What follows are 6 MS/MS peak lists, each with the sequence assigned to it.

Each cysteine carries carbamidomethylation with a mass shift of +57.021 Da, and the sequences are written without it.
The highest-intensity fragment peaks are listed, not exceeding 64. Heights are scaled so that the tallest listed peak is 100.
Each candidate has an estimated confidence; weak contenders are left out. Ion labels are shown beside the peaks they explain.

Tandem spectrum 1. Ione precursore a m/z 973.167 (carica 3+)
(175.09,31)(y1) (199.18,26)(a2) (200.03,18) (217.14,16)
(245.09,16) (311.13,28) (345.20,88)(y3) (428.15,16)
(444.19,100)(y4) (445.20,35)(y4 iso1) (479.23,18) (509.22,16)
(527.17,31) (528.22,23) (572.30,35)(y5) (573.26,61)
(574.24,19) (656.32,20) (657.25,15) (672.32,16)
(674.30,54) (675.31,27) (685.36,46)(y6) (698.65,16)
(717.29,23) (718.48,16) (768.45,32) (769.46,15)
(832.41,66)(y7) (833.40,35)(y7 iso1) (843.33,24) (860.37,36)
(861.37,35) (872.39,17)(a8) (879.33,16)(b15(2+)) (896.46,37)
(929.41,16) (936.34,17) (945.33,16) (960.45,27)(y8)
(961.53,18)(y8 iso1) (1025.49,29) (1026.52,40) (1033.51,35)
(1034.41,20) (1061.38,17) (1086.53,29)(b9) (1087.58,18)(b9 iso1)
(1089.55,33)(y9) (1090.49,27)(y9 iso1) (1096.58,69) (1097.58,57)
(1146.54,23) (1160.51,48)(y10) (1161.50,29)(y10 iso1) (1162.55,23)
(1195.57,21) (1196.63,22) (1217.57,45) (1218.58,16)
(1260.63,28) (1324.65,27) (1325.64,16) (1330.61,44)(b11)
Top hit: LLPVNSEFWPFAQEVAEQM[Oxidation]LQVGIR
Certainty: strong
Molecular formula: C134H205N33O38S
Intensity explained: 40%
Bond coverage: 11 of 24
Protein: Threonine--tRNA ligase (thrS, Q115S7)
Location: 514-538
Order not fixed by the main ion series: L1-W9, P10-F11, A12-V15, G23-I24

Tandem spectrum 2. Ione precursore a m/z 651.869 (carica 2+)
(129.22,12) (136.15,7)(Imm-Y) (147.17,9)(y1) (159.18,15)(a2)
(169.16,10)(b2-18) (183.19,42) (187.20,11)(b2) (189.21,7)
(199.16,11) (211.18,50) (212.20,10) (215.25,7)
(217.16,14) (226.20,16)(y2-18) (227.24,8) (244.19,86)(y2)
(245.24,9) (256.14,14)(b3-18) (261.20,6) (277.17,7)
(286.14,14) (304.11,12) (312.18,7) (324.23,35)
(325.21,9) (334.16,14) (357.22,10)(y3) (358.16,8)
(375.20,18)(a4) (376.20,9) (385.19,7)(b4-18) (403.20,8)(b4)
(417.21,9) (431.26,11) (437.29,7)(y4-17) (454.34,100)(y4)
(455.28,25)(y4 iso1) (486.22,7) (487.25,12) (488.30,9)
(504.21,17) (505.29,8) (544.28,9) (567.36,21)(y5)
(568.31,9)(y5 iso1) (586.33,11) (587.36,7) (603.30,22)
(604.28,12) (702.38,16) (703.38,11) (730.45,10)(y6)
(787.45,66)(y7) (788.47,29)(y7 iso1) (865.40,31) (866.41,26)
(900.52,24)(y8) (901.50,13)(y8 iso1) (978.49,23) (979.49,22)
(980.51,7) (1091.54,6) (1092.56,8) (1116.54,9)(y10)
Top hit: VSSELGYIPLPK
Certainty: very strong
Molecular formula: C61H99N13O18
Intensity explained: 48%
Bond coverage: 9 of 11
Protein: Phosphate-binding protein (Tery_3537, Q10YQ0)
Location: 325-336
Order not fixed by the main ion series: V1-S2, S3-E4

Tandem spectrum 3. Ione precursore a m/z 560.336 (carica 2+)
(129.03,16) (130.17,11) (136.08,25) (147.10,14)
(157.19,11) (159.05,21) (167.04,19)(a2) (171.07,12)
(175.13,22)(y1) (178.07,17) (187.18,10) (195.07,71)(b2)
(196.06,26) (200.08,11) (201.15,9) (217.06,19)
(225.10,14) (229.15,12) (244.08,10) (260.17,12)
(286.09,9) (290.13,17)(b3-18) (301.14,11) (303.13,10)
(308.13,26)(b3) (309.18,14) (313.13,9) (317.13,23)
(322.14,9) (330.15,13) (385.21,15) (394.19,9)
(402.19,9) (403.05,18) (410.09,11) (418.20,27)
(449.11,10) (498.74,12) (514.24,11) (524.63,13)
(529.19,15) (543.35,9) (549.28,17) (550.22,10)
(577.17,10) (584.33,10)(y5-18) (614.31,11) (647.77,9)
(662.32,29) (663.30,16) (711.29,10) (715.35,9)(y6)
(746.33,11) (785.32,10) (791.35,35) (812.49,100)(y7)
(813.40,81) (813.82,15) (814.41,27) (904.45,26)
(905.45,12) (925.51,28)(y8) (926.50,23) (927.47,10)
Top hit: GHLPLSNLLR
Certainty: very strong
Molecular formula: C50H86N16O13
Intensity explained: 26%
Bond coverage: 4 of 9
Protein: GUN4-like (Tery_3036, Q10ZY7)
Location: 215-224
Order not fixed by the main ion series: G1-H2, L5-L9

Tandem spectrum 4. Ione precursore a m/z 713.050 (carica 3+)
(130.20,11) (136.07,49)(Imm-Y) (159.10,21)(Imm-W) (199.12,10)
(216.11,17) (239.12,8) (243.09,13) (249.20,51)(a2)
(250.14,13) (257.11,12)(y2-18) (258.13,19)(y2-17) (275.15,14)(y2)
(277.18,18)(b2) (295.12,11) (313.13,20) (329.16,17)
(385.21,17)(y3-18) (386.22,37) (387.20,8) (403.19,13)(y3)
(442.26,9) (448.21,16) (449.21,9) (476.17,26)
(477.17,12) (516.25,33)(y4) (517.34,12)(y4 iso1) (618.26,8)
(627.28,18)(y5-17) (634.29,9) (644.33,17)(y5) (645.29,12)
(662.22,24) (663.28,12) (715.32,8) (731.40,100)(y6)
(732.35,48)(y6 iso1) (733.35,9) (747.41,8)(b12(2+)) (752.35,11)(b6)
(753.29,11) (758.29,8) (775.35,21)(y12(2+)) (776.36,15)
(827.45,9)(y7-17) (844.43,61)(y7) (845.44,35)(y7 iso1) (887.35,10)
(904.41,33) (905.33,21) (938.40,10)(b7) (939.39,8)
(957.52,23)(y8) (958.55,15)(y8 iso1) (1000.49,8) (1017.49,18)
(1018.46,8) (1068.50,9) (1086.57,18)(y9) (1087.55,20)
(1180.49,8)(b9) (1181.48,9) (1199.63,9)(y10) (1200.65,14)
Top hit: IYPTNYWLEIISQLQQK
Certainty: very strong
Molecular formula: C101H153N23O28
Intensity explained: 57%
Bond coverage: 12 of 16
Protein: Glycosyl transferase, family 9 (Tery_0610, Q118M0)
Location: 192-208
Order not fixed by the main ion series: I1-Y2, P3-N5, Q16-K17

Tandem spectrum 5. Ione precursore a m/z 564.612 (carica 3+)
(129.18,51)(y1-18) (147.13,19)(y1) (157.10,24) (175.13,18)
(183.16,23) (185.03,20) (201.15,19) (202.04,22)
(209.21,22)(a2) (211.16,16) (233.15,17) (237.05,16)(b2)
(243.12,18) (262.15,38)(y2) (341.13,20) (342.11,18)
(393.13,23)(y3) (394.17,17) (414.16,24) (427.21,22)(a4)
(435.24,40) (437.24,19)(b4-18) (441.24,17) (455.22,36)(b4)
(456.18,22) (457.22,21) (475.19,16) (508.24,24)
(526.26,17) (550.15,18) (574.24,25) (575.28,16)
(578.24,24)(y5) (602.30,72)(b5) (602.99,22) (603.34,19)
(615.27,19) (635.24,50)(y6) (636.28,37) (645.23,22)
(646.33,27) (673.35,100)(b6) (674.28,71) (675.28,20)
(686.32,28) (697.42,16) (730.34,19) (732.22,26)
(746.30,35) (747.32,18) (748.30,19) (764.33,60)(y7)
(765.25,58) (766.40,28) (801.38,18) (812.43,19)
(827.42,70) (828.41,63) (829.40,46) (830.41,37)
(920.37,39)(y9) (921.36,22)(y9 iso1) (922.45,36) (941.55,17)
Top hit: HVAFFAVGVEGANMDK
Certainty: very strong
Molecular formula: C76H114N20O22S
Intensity explained: 33%
Bond coverage: 11 of 15
Protein: von Willebrand factor, type A (Tery_2368, Q112I6)
Location: 155-170
Order not fixed by the main ion series: H1-V2, A3-F4, G8-V9, A12-N13

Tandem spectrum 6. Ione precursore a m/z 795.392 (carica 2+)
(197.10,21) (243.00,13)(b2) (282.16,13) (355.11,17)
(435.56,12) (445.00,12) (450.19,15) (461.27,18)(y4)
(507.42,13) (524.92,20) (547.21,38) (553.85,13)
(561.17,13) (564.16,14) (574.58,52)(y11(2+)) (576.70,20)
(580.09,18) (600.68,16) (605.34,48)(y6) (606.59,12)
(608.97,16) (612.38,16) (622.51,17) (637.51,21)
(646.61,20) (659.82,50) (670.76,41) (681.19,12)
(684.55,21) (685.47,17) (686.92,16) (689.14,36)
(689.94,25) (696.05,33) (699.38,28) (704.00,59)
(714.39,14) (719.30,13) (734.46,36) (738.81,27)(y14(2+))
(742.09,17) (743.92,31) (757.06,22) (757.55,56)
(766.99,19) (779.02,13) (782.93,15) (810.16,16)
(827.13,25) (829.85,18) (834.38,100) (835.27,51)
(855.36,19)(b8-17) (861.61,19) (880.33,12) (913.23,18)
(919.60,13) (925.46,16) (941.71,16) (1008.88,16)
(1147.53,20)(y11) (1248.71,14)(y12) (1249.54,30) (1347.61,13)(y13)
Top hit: IEVTGNEEIGSGTQR
Certainty: strong
Molecular formula: C64H108N20O27
Intensity explained: 15%
Bond coverage: 6 of 14
Protein: Uncharacterized protein (Tery_0251, Q119T7)
Location: 159-173
Order not fixed by the main ion series: G5-I9, G10-S11, G12-R15

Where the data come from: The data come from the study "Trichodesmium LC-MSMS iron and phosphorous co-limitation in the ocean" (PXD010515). Species sampled: Trichodesmium erythraeum IMS101. Conditions of this sample: strain: IMS101. The protease here was trypsin. The instrument used was Orbitrap Fusion. MS2 resolution: low (0.5 m/z tolerance).